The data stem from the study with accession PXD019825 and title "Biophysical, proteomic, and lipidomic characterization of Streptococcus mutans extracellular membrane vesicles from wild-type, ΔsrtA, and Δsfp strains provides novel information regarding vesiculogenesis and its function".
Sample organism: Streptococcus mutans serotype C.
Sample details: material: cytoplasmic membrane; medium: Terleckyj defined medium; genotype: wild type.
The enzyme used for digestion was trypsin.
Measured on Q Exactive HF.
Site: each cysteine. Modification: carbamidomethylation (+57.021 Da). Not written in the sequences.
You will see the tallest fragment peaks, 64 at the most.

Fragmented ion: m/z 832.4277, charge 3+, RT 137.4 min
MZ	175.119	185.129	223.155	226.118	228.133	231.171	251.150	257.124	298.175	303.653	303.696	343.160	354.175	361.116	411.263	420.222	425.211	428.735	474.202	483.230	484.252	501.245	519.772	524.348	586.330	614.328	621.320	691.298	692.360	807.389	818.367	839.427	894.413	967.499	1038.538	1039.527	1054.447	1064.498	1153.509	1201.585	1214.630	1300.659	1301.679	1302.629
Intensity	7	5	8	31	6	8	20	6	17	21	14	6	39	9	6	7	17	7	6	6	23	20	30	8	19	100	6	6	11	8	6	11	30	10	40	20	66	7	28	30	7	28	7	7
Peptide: HISYLPQQAYVFSGSIMDNLVL
Match probability: 0.90
Alternatives: nothing close
Mods: none | Monoisotopic mass: 2494.2566 Da | Mass error: +1.9 ppm | Explained intensity: 62% | Organism: Streptococcus mutans | Measured neutral mass: 2494.261 Da | Specificity: one end was not made by the enzyme | Residues the ladder does not order: H1-I2, S3-Y4, P6-Q7, F12-L20, V21-L22
Fragment matches:
  223.155 a2
  226.118 internal PQ
  228.133 internal NL
  231.171 y2
  251.150 b2
  257.124 internal QQ
  343.160 internal DNL
  354.175 internal PQQ
  361.116 internal MDN
  420.222 b7++
  425.211 internal PQQA
  474.202 internal IMDN
  483.230 b4-H2O
  484.252 b8++
  501.245 b4
  519.772 b9++
  586.330 a5
  614.328 b5
  839.427 b7
  967.499 b8
  1038.538 b9
  1201.585 b10
  1300.659 b11